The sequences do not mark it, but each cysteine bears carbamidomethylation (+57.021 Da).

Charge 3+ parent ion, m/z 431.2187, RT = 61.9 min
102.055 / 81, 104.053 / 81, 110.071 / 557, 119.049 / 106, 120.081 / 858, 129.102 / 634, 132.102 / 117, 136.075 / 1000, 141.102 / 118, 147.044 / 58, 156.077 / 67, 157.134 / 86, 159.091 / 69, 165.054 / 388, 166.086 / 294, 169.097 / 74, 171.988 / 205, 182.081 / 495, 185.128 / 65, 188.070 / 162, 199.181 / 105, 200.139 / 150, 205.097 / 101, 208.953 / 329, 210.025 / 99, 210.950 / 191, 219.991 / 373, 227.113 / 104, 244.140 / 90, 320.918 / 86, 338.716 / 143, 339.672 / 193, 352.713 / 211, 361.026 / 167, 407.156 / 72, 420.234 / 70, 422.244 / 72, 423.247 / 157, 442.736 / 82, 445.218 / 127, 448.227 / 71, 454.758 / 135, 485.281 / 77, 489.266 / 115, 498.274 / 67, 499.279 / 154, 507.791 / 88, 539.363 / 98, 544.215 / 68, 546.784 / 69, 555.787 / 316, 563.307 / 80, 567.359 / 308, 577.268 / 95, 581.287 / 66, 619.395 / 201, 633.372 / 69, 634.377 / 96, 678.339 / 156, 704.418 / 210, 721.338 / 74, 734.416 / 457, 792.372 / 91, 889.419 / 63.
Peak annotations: Imm-H = 110.07; Imm-F = 120.08; Imm-Y = 136.08; y(1) = 182.08; b(2)-17 = 227.11; b(2) = 244.14; b(6)(2+) = 352.71; int(FGSD) = 407.16; b(8)(2+) = 454.76; b(9)-18(2+) = 489.27; b(9)(2+) = 498.27; a(5) = 539.36; b(10)-18(2+) = 546.78; b(10)(2+) = 555.79; b(5) = 567.36; b(6) = 704.42
Proposed sequence: SRPIIHFGSDY (prob. 99%)
Mods: none
Monoisotopic mass: 1290.6357 Da
Precursor error: -1.1 ppm
Matched intensity: 40%
Bonds covered: 6 of 10
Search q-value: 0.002
Protein match: Major prion protein (PRNP, P04156)
Residues: 135-145
Peptide ends: one end was not made by the enzyme
Order not fixed by the main ion series: S1-R2, P3-I5, F7-G8

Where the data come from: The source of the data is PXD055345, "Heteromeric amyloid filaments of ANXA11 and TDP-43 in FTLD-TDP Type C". Species sampled: Homo sapiens. Conditions of this sample: material: prefrontal cortex, sarkosyl-insoluble filament extract; clinical group: FTLD-TDP type C; extract: sarkosyl-insoluble, chymotrypsin digest; fraction: 4. The proteins underwent chymotrypsin digestion. The fragmentation method was HCD, and the measurements were made on Q Exactive Plus.